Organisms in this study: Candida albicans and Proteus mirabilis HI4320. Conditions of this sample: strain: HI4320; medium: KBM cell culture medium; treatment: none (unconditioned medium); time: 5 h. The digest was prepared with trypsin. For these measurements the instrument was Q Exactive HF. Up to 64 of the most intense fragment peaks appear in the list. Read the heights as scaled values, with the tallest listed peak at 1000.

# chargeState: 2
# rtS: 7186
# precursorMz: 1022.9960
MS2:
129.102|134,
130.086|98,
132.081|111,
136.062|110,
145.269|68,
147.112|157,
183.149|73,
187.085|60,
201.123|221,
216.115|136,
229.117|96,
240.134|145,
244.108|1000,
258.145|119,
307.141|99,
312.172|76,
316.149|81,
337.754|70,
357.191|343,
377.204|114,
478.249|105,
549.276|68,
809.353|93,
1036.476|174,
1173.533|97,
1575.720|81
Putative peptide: GWLLSDLSHGAVSDETTEK
Chance of being right: 99%
Modified residues: none
Monoisotopic mass: 2043.9749 Da
Explained intensity: 78%
Cleavages seen: 9 of 18
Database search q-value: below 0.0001
Taxon: Proteus mirabilis
Assigned peaks: 129.10 is y1-18 | 130.09 is y1-17 | 147.11 is y1 | 201.12 is LS internal | 216.12 is a2 | 229.12 is DL internal | 244.11 is b2 | 258.15 is y2-18 | 316.15 is LSD internal | 357.19 is b3 | 377.20 is y3 | 478.25 is y4 | 809.35 is y7 | 1036.48 is y10 | 1173.53 is y11 | 1575.72 is y15